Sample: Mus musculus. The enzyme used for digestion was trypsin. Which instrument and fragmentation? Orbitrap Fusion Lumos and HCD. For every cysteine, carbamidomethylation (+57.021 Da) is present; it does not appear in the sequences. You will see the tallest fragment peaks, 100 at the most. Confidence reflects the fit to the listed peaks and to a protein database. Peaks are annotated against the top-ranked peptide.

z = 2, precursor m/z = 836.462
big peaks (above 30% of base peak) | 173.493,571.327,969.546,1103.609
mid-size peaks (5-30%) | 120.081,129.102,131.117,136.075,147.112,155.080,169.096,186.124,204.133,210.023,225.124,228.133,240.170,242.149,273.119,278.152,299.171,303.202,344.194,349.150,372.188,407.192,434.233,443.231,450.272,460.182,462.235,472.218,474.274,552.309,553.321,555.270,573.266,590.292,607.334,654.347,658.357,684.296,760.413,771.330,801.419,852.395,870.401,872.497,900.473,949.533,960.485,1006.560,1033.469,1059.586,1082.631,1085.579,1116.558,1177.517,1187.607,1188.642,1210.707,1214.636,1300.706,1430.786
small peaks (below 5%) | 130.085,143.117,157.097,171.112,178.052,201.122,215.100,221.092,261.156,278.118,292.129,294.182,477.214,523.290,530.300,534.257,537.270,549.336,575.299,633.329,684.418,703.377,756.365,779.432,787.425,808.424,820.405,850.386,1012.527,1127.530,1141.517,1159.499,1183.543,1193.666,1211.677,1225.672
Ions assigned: y1-H2O (129.102) | y1-NH3 (130.085) | imm(Y) (136.075) | y1 (147.112) | b2-NH3 (225.124) | b2 (242.149) | y2 (278.152) | internal PPV (294.182) | b3 (299.171) | internal QGY (349.150) | b4 (462.235) | y4 (474.274) | y5 (571.327) | b5-NH3 (573.266) | b5 (590.292) | y6 (684.418) | b6 (703.377) | y8 (872.497) | y9 (969.546) | y10 (1082.631) | y11-NH3 (1193.666) | y11 (1210.707) | y13 (1430.786)
Leading candidate: LQGYQLPSTLPPVMK
ID confidence: 99%
PTMs: none
Chemical formula: C77H126N18O21S
Calculated monoisotopic mass: 1670.9066 Da
Explained intensity: 39%
Backbone bonds with an ion: 11 of 14
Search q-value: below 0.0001
Organism: Mus musculus
Order not fixed by the main ion series: L1-Q2, S8-T9, P12-V13
Looks chimeric with: YGGPPPDSVYSGVQPGIGTEVFVGK, 3+, precursor 836.42. Ions: y2 (204.133) | b2 (221.092) | y3 (303.202) | y4 (450.272) | b5 (472.218) | y5 (549.336) | b7 (684.296) | b8 (771.330) | y7 (779.432) | b9 (870.401) | y9 (949.533) | y10 (1006.560) | b10 (1033.469) | y11 (1103.609) | b12 (1177.517)